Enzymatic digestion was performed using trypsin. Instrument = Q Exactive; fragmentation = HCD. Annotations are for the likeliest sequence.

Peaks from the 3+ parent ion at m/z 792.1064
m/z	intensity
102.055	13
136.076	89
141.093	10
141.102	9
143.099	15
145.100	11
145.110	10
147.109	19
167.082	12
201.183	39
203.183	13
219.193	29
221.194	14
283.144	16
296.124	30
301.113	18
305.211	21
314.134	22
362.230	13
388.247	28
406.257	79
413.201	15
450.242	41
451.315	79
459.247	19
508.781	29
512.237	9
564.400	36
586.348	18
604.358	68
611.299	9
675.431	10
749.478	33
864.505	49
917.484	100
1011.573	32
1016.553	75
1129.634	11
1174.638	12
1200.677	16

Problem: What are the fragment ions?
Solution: 102.055 (immonium E), 136.076 (immonium Y), 296.124 (int(PSE-H2O)), 301.113 (int(N(deam)GQ)), 305.211 (intact tag), 314.134 (int(PSE)), 406.257 (b1), 413.201 (int(PSEV)), 451.315 (y1), 512.237 (int(PTPSE)), 564.400 (y2), 586.348 (b3-H2O), 604.358 (b3), 611.299 (int(PTPSEV)), 675.431 (y3-NH3), 749.478 (y4), 864.505 (y5), 917.484 (b6), 1011.573 (y6), 1016.553 (b7), 1129.634 (b8), 1174.638 (y7), 1200.677 (b9)

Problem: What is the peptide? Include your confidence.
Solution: (itraq8)-TPTPSEVLAYFN(deam)GQLK(itraq8)
Assignment confidence: 99%

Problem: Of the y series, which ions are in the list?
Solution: y1, y2, y4, y5, y6 and y7.

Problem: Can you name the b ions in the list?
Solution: b1, b3, b6, b7, b8 and b9.

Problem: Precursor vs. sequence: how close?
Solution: The computed m/z is 792.1087; the error is therefore -2.8 ppm.